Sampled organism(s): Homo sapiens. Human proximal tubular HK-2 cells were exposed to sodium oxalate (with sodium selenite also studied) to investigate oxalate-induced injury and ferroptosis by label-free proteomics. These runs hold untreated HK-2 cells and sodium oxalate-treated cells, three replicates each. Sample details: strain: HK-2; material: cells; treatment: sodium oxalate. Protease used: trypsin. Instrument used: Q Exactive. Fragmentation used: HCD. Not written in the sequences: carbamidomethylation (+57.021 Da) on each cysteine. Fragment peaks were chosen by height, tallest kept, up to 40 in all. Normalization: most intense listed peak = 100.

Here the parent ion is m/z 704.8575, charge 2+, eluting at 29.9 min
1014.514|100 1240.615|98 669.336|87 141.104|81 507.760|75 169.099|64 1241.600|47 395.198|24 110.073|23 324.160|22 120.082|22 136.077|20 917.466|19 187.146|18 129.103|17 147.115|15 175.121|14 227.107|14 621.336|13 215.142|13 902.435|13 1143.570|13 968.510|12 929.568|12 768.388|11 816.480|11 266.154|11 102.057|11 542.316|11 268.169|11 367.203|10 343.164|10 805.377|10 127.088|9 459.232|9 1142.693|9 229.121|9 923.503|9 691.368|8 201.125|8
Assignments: [(175.121, "y1 +R"), (691.368, "y6"), (917.466, "y8 +PE"), (459.232, "y8++"), (1014.514, "y9 +P"), (507.760, "y9++"), (1143.570, "y10 +E"), (1240.615, "y11 +P"), (669.336, "y12++ +P"), (169.099, "b2 +AP"), (266.154, "b3 +P"), (395.198, "b4 +E"), (805.377, "b8"), (141.104, "a2"), (367.203, "a4"), (227.107, "internal PE"), (324.160, "internal PPE"), (102.057, "immonium E")]
Top hit: APPEPPESWSGVR
Probability: 99%
Formula: C63H93N17O20
Calculated mass: 1407.6783 Da
Matched intensity: 67%
Bonds covered: 8 of 12
Source protein: Cocaine esterase (CES2, O00748)
Protein positions: 74-86
Observed mass: 1407.700 Da
Cleavage: one end was not made by the enzyme